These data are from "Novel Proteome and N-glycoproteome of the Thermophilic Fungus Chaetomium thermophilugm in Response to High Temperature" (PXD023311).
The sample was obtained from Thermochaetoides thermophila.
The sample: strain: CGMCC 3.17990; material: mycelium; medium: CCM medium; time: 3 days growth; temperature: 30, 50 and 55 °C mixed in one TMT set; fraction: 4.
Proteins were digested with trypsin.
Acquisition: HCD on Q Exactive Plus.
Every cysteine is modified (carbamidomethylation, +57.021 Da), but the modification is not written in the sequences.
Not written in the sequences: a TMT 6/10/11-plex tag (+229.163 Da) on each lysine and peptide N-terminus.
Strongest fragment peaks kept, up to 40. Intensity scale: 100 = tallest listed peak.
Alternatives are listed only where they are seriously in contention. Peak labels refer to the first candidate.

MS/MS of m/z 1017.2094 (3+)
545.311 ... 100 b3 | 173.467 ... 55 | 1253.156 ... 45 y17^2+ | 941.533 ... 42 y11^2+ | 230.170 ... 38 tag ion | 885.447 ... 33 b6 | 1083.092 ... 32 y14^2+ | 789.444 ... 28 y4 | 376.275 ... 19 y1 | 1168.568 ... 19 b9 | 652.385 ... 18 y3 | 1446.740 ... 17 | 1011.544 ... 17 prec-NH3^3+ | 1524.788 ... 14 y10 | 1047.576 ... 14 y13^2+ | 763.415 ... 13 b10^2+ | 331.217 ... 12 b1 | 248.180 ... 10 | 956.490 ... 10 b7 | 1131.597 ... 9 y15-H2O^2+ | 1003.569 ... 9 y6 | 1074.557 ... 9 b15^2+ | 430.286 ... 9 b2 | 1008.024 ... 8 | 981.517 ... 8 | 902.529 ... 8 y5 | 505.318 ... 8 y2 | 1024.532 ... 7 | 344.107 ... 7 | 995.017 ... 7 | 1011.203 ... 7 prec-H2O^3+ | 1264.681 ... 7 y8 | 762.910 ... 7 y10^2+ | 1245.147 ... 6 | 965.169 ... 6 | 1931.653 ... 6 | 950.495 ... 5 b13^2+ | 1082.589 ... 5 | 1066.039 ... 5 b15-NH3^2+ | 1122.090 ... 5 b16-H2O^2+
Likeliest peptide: TVDPQDAPDKPYNFTIHFEK
Reliability: near certain
Molecular formula: C132[13C]12H216N29[15N]3O40
Precursor error: -3.3 ppm
Share of listed intensity explained: 79%
Backbone bonds with an ion: 15 of 19
Neutral mass: 3048.606 Da
Residues the ladder does not order: P4-D6, P8-D9, P11-Y12